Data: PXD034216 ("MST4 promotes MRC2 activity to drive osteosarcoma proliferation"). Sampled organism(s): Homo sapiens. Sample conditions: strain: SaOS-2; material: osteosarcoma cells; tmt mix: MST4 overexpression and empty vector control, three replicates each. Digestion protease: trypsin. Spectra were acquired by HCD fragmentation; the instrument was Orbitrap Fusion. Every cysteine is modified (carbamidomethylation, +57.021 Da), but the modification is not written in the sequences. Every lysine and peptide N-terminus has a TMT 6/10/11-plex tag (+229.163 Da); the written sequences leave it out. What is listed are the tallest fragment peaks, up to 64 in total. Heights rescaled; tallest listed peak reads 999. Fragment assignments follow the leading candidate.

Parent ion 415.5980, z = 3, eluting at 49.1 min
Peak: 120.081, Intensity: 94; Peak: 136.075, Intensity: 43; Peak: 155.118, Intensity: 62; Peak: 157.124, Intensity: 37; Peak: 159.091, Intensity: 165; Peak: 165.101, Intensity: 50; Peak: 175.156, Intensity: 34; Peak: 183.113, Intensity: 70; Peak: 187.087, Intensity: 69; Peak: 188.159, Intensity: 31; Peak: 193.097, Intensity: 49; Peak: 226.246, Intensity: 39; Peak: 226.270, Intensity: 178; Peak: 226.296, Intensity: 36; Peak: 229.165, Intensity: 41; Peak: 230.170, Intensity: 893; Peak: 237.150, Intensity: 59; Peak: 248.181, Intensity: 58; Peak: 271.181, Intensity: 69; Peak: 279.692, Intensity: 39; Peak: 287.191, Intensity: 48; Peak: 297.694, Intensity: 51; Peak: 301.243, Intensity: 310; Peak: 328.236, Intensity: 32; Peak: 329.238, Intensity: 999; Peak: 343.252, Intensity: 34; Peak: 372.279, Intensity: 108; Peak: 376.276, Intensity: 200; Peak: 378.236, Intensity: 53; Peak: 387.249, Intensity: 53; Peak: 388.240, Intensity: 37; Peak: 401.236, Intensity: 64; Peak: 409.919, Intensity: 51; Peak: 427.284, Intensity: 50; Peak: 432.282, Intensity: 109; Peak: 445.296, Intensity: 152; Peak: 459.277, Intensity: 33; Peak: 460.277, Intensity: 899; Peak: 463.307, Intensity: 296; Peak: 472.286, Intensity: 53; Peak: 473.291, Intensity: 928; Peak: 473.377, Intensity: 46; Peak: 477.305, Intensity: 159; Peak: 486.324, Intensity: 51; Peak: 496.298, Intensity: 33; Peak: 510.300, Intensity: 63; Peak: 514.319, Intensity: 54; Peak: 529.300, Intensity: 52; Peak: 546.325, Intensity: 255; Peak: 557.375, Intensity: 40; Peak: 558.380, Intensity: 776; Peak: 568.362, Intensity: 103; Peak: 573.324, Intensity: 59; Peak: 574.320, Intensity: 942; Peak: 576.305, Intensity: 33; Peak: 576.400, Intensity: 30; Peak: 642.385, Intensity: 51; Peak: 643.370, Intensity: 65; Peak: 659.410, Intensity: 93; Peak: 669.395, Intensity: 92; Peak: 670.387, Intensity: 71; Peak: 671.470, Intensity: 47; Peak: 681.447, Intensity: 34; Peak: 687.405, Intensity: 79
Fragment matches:
| m/z | ion |
|---|---|
| 376.276 | y1 |
| 445.296 | y2 |
| 558.380 | y3 |
| 279.692 | y3²⁺ |
| 671.470 | y4 |
| 329.238 | b1 |
| 460.277 | b2 |
| 574.320 | b3 |
| 687.405 | b4 |
| 427.284 | y2-H2O |
| 271.181 | y3-NH3²⁺ |
| 669.395 | b4-H2O |
| 301.243 | a1 |
| 432.282 | a2 |
| 546.325 | a3 |
| 659.410 | a4 |
| 409.919 | precursor-NH3³⁺ |
| 155.118 | int(IS(-18.01)-CO) |
| 165.101 | int(IS(-18.01)-H2O) |
| 183.113 | int(IS(-18.01)) |
| 230.170 | cleaved tag |
Peptide: VMNLIS(-18.01)K - probable, 85%; else none of these - outside chance, 15%
Formula: C51[13C]8H103N11[15N]2O13S | Mass error: -0.5 ppm | Intensity explained: 63% | Backbone bonds with an ion: 6 of 6 | Observed mass: 1243.772 Da | Order not shown by the fragments: none